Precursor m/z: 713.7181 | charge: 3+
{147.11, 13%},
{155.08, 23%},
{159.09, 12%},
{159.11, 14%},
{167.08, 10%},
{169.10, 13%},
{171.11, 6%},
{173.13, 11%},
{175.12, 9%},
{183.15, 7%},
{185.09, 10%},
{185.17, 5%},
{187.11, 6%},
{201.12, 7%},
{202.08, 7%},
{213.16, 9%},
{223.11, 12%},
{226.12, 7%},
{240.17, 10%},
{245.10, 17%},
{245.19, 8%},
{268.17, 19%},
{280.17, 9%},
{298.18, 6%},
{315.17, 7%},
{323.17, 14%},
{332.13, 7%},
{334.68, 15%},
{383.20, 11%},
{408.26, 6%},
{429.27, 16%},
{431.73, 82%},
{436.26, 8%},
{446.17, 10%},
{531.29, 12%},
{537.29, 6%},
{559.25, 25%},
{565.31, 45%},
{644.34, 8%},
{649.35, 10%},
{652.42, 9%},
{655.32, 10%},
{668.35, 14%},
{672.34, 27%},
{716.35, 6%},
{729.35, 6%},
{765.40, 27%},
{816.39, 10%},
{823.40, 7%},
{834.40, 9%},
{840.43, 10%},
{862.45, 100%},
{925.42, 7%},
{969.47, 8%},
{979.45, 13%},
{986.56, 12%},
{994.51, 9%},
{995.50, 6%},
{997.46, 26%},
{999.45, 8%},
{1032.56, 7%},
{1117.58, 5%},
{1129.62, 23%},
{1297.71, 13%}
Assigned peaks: 147.11 (y1) | 155.08 (internal PG) | 169.10 (internal AP) | 171.11 (b2) | 201.12 (y2-NH3) | 202.08 (internal SN) | 226.12 (internal APG) | 240.17 (a3) | 245.10 (internal PM[Oxidation]) | 268.17 (b3) | 315.17 (internal SNL) | 323.17 (internal PAPG) | 332.13 (internal PM[Oxidation]S) | 334.68 (y6^2) | 383.20 (y7^2) | 431.73 (y8^2) | 436.26 (internal PAPGL) | 446.17 (internal PM[Oxidation]SN) | 531.29 (y5) | 559.25 (internal PM[Oxidation]SNL) | 565.31 (y11^2) | 649.35 (y13^2) | 668.35 (y6) | 672.34 (internal PM[Oxidation]SNLL) | 765.40 (y7) | 862.45 (y8) | 1032.56 (y10) | 1129.62 (y11) | 1297.71 (y13)
Putative IDs:
1) VAPM[Oxidation]SNLLPAPGLPPHGQQAK (near certain)
Calculated mass: 2138.1306 Da | Precursor error: +0.9 ppm | Matched intensity: 64% | Cleavages seen: 10 of 20 | Taxon: Homo sapiens | Neutral mass: 2138.132 Da

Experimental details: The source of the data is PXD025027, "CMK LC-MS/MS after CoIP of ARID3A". The biological source of the sample is Homo sapiens. Experimental condition: strain: CMK; health: myeloid leukemia of Down syndrome (cell line); extract: anti-ARID3A pull-down. Protease: trypsin. The fragmentation method was HCD, and the measurements were made on Q Exactive HF.